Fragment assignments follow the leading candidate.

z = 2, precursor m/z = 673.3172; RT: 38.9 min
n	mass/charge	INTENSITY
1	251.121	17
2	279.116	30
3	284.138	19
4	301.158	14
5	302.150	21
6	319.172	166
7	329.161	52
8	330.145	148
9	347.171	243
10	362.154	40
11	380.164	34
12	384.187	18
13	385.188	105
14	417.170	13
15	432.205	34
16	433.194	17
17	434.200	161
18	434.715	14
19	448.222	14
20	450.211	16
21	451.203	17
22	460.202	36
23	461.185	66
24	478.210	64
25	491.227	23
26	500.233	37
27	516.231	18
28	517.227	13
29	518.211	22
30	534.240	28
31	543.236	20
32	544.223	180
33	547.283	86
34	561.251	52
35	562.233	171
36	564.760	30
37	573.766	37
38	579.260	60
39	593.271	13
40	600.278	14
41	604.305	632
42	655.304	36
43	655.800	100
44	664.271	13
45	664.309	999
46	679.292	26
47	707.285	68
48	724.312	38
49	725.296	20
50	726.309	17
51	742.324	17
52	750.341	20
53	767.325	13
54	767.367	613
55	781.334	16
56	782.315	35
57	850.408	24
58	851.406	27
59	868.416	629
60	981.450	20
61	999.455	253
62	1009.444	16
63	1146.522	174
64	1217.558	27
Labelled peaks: [(664.309, "precursor-H2O++"), (604.305, "y(6)"), (868.416, "y(8)"), (767.367, "y(7)"), (999.455, "y(9)"), (347.171, "b(3)"), (1146.522, "y(10)"), (562.233, "b(5)-NH3"), (319.172, "y(3)"), (434.200, "y(4)"), (330.145, "b(3)-NH3"), (547.283, "y(5)"), (461.185, "b(4)-NH3"), (478.210, "b(4)"), (579.260, "b(5)"), (561.251, "b(5)-H2O"), (329.161, "b(3)-H2O"), (362.154, "int FMT-H2O"), (724.312, "b(6)-H2O"), (573.766, "y(10)++"), (500.233, "y(9)++"), (460.202, "b(4)-H2O"), (782.315, "b(7)-NH3"), (380.164, "int FMT"), (564.760, "y(10)-H2O++"), (279.116, "int FM"), (1217.558, "y(11)"), (850.408, "y(8)-H2O"), (491.227, "y(9)-H2O++"), (981.450, "y(9)-H2O"), (750.341, "y(7)-NH3"), (725.296, "b(6)-NH3"), (384.187, "y(7)++"), (742.324, "b(6)"), (451.203, "int AFMT"), (251.121, "int FM-CO"), (1009.444, "b(9)-H2O"), (781.334, "b(7)-H2O"), (600.278, "y(11)-H2O++"), (434.715, "y(8)++"), (417.170, "y(4)-NH3")]
Peptide matches:
1. QAFMTYGIDGSR	99%
Modified residues: none; Molecular formula: C58H88N16O19S; Precursor error: +4.9 ppm; Explained intensity: 86%; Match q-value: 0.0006; Observed mass: 1344.620 Da; Stretches of unproven order: G10-R12

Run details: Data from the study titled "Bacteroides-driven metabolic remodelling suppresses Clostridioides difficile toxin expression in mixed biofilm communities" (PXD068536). Sample from Phocaeicola dorei CL02T00C15. The sample: strain: CL02T00C15; medium: SAB+ broth. The digesting enzyme was trypsin. Instrument used: timsTOF Pro.